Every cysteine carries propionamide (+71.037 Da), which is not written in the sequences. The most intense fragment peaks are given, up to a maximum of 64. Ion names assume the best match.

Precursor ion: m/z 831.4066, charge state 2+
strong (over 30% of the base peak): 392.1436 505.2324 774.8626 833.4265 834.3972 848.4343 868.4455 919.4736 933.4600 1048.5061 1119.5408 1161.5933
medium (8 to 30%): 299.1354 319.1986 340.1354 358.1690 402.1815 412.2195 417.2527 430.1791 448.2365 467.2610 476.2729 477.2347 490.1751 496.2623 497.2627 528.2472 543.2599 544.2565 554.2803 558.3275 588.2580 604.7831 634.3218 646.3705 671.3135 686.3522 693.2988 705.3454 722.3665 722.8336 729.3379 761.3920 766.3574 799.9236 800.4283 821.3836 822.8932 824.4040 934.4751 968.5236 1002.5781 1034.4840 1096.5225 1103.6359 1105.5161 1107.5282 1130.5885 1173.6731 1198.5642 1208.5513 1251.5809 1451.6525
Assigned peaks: 319.1986 (y3), 448.2365 (y4), 634.3218 (y5), 705.3454 (y6), 834.3972 (y7), 933.4600 (y8), 1119.5408 (y9), 1451.6525 (y12), 774.8626 (y13(2+)), 412.2195 (b4), 543.2599 (b5), 729.3379 (b6), 766.3574 (y13-NH3(2+)), 822.8932 (p-NH3(2+)), 299.1354 (int PSN)
Rank 1: IPSNMWVEAWETAK
Posterior probability: 0.99
Mods: none | Molecular formula: C76H112N18O22S | Intensity explained: 30% | Taxon: Homo sapiens | Order not fixed by the main ion series: S3-N4, T12-K14

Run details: The sample originates from Homo sapiens. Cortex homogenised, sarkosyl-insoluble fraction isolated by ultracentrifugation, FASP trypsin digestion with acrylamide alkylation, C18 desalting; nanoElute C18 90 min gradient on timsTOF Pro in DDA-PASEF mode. Peptides were produced with trypsin as the protease. MS/MS acquired on timsTOF Pro.